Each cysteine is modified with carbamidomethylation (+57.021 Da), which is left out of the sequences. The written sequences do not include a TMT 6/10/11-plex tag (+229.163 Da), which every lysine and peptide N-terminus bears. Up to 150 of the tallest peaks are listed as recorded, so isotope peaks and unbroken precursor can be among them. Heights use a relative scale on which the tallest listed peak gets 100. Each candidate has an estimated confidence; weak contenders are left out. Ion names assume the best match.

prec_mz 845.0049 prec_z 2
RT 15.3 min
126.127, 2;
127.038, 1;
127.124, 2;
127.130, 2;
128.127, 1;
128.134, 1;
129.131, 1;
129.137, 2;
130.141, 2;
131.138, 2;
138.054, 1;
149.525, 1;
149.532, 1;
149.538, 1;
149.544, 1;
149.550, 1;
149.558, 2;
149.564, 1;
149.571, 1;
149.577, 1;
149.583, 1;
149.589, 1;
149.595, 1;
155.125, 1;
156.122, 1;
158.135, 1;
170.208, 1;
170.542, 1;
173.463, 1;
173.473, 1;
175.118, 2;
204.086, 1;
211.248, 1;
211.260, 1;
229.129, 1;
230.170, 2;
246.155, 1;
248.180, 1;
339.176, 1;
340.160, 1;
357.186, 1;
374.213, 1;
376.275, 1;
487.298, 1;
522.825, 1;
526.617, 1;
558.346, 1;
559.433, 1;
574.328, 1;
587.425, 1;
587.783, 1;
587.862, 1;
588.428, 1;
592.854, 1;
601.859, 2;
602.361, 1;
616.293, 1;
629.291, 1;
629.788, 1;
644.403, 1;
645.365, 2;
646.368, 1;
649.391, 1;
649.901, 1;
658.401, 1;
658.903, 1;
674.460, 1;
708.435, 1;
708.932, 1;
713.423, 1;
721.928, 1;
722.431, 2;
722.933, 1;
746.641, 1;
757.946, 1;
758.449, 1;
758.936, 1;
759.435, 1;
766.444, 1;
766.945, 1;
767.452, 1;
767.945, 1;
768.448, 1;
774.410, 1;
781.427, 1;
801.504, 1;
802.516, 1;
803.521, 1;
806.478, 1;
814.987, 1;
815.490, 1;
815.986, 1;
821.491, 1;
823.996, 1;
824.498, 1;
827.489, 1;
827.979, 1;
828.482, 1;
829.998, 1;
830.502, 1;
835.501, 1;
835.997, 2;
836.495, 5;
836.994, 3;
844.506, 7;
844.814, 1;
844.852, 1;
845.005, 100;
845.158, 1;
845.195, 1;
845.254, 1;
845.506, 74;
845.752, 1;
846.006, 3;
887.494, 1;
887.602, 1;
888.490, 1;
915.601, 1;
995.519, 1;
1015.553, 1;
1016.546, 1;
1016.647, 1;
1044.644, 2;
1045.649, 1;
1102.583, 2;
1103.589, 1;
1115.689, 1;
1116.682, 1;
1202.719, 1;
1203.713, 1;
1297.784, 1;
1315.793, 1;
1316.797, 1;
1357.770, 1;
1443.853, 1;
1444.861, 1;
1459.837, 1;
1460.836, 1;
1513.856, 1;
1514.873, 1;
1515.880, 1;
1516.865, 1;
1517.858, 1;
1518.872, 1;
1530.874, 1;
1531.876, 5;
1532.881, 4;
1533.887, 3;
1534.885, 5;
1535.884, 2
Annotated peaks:
parent^2+	845.005
parent-NH3^2+	836.495
parent-NH3^2+ iso1	836.994
y10	1102.583
y6	645.365
tag reporter	126.127
parent-H2O^2+	835.997
tag reporter	127.130
tag ion	230.170
tag reporter	129.137
tag reporter	127.124
b9^2+	722.431
y1	175.118
tag reporter	130.141
b5	1044.644
b7^2+	601.859
tag reporter	131.138
b1	587.425
tag reporter	128.127
tag reporter	128.134
tag reporter	129.131
b9^2+ iso1	722.933
y10 iso1	1103.589
b7	1202.719
b9	1443.853
b10^2+	757.946
b7^2+ iso1	602.361
b8^2+	658.401
b7-H2O^2+	592.854
b8	1315.793
b3	802.516
b4	915.601
y7	774.410
b6	1115.689
b5 iso1	1045.649
y8	887.494
a1	559.433
b8-H2O^2+	649.391
b10^2+ iso1	758.449
b6^2+	558.346
y9	1015.553
y6 iso1	646.368
b7 iso1	1203.713
y5	574.328
b6 iso1	1116.682
y3	374.213
b1 iso1	588.428
b5^2+	522.825
b9 iso1	1444.861
b2	674.460
y2	246.155
y3-NH3	357.186
y4	487.298
y8 iso1	888.490
b8 iso1	1316.797
b8^2+ iso1	658.903
a5	1016.647
b3 iso1	803.521
b9-H2O^2+	713.423
b8-H2O	1297.784
y2-NH3	229.129
a4	887.602
Proposed peptides:
#1 KSQLEASIQAR (very strong)
PTMs: only the fixed ones
Theoretical neutral mass: 1687.9987 Da
Share of listed intensity explained: 54%
Organism: Chaetomium thermophilum
Observed mass: 1687.995 Da
Residues the ladder does not order: none

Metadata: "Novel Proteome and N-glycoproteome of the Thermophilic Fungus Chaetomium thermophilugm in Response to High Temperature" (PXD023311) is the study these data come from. Origin (species): Thermochaetoides thermophila. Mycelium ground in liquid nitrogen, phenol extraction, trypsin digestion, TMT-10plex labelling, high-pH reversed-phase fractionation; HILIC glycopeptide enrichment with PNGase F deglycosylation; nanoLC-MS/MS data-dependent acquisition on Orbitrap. Sample details: strain: CGMCC 3.17990; material: mycelium; medium: CCM medium; time: 3 days growth; temperature: 30, 50 and 55 °C mixed in one TMT set; fraction: 17. Proteins were cut into peptides with trypsin. The measurements used Q Exactive Plus as the mass spectrometer and HCD for fragmentation.